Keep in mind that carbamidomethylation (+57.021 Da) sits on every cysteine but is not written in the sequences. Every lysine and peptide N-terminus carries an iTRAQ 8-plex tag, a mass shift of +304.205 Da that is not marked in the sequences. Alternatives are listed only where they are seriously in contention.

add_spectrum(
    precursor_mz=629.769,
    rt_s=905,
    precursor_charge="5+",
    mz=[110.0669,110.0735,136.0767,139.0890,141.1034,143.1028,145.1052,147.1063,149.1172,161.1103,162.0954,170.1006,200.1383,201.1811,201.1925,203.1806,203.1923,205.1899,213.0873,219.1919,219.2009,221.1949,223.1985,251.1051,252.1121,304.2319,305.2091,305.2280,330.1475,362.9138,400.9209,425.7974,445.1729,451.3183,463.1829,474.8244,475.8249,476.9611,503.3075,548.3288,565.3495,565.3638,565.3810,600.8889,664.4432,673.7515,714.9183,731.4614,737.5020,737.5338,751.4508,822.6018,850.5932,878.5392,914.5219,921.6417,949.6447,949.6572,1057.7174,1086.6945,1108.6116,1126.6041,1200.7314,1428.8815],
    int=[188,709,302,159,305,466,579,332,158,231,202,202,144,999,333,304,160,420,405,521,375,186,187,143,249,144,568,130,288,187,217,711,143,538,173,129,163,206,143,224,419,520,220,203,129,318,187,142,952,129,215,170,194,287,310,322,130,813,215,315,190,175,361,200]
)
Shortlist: {"KLVHNIDASKPDYSVNK": 0.99}
Modified residues: only the fixed ones | Intensity explained: 42% | Cleavages seen: 11 of 16 | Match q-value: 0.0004 | Protein match: Cupin type-1 domain-containing protein (Ahy_A03g010686, A0A445DN63) | Protein positions: 247-263 | Neutral mass: 3143.809 Da | Order not shown by the fragments: I6-D7, A8-K10, P11-D12, S14-V15
Interpreted peaks: 451.32 y1 | 565.36 y2 | 751.45 y4 | 914.52 y5 | 1126.60 y7 | 737.50 b1 | 850.59 b2 | 425.80 b2^2 | 949.66 b3 | 362.91 b4^3 | 600.89 b5^2 | 400.92 b5^3 | 1428.88 b7 | 476.96 b7^3 | 673.75 b10^3 | 548.33 y2-NH3 | 1108.61 y7-H2O | 822.60 a2 | 463.18 int. PDYS | 110.07 imm. H | 136.08 imm. Y | 305.21 tag ion

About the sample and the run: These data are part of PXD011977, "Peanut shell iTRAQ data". The biological source of the sample is Arachis hypogaea. Sample details: run type: fraction series; material: shell; extract: high-pH reversed-phase peptide fraction; itraq channels: mixed treatment conditions. The proteins were cleaved with trypsin. Instrument for these spectra: TripleTOF 5600.